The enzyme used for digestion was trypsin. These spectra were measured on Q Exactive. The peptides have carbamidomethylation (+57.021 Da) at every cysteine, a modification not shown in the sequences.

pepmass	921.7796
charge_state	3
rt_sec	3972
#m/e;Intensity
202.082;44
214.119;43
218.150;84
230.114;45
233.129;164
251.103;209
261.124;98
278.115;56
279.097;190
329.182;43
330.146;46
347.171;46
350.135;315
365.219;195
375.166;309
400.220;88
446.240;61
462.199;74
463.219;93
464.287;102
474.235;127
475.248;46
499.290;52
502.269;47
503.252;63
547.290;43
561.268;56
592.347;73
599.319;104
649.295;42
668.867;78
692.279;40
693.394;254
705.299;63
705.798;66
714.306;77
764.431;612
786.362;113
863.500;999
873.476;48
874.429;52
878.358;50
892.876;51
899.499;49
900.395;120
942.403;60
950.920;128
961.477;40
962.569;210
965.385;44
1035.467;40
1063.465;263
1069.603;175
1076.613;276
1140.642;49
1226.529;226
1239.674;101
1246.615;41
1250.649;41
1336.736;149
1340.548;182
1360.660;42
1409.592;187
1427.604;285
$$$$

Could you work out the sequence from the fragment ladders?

Precursor at m/z 921.7796 and 3+, hence neutral mass 2762.317 Da.

Series: y; read from: C-terminus; start: water plus a proton (19.018):
y2 218.150: +199.132 = a mass that would fit A + K
y3 365.219: +147.069 = F
y4 464.287: +99.068 = V
y5 592.347: +128.060 = Q
y6 693.394: +101.047 = T
y7 764.431: +71.037 = A
y8 863.500: +99.069 = V
y9 962.569: +99.069 = V
y10 1076.613: +114.044 = N
y11 1239.674: +163.061 = Y
y12 1336.736: +97.062 = P
Spacing between the final y ion and MH+: 1426.59 = a stretch that the mass alone does not identify

b series read N-terminus first; origin at a proton (1.007):
b2 279.097: +278.090 = a mass that would fit D + Y, or F + M, or M + M(+15.99)
b3 350.135: +71.038 = A
b4 463.219: +113.084 = L/I
b5 649.295: +186.076 = W
b6 786.362: +137.067 = H
b7 900.395: +114.033 = N
b8 1063.465: +163.070 = Y
b9 1226.529: +163.064 = Y
b11 1427.604: +201.075 = a mass that would fit N + S

Partial sequence: <278.090>ALWHNYY<201.075>PYNVVATQVF<199.132>. Each L may be isoleucine.

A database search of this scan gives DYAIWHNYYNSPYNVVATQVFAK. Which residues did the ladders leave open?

- DY: calculated 278.090, observed 278.090
- NS: calculated 201.075, observed 201.075
- AK: calculated 199.132, observed 199.132
Calculated mass 2762.313 Da; observed 2762.317 Da.

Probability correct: 0.99
Identified fragments: y2 = 218.150 | y3 = 365.219 | y4 = 464.287 | y5 = 592.347 | y6 = 693.394 | y7 = 764.431 | y8 = 863.500 | y9 = 962.569 | y10 = 1076.613 | y11 = 1239.674 | y12 = 1336.736 | y12^2 = 668.867 | b2 = 279.097 | b3 = 350.135 | b4 = 463.219 | b5 = 649.295 | b6 = 786.362 | b7 = 900.395 | b8 = 1063.465 | b9 = 1226.529 | b11 = 1427.604 | b11^2 = 714.306 | b15^2 = 950.920 | b11-H2O = 1409.592 | b11-H2O^2 = 705.299 | b11-NH3^2 = 705.798 | b14-NH3^2 = 892.876 | b15-NH3^2 = 942.403 | a2 = 251.103 | a8 = 1035.467 | internal NS = 202.082 | internal NV = 214.119 | internal TQ = 230.114 | internal PY-CO = 233.129 | internal PY = 261.124 | internal NY = 278.115 | internal TQV = 329.182 | internal PYN = 375.166 | internal VATQ = 400.220 | internal QVFA = 446.240 | internal YNSP = 462.199 | internal PYNV = 474.235